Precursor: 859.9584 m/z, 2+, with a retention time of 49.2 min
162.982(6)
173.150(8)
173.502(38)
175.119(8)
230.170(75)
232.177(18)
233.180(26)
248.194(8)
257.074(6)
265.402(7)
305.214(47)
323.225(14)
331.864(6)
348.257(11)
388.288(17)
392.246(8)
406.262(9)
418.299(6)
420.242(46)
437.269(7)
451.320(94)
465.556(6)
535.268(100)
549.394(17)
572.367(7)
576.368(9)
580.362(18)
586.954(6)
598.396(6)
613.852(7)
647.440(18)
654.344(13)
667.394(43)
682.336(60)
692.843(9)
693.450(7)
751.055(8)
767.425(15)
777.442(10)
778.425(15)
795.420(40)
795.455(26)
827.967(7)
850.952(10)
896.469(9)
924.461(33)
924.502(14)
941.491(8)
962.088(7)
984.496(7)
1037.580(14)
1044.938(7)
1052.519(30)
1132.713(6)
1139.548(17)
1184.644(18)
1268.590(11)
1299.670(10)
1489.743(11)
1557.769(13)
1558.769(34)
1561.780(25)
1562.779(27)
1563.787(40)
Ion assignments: {"451.32": "y1", "580.36": "y2", "667.39": "y3", "795.46": "y4", "924.50": "y5", "1037.58": "y6", "1184.64": "y7", "1299.67": "y8", "420.24": "b1", "535.27": "b2", "682.34": "b3", "795.42": "b4", "924.46": "b5", "1052.52": "b6", "1139.55": "b7", "1268.59": "b8", "777.44": "y4-H2O", "778.43": "y4-NH3", "392.25": "a1", "654.34": "a3", "767.43": "a4", "896.47": "a5", "850.95": "precursor-H2O(2+)", "305.21": "whole tag"}
Top hit: [+304.2071]-DDFLEQSEK[+304.2071] [99%]
Formula: C63[13C]14H121N13[15N]4O26
Calculated mass: 1717.9020 Da
Error: +0.2 ppm
Explained intensity: 55%
Backbone bonds with an ion: 8 of 8
From protein: Serpin family F member 2 (Serpinf2, A0A8I6AQI7)
Species: Rattus norvegicus
Precursor neutral mass: 1717.902 Da

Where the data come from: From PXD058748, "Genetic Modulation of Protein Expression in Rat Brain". organism=Rattus norvegicus. Digestion was done with trypsin. Acquisition details: instrument Orbitrap Fusion, fragmentation HCD.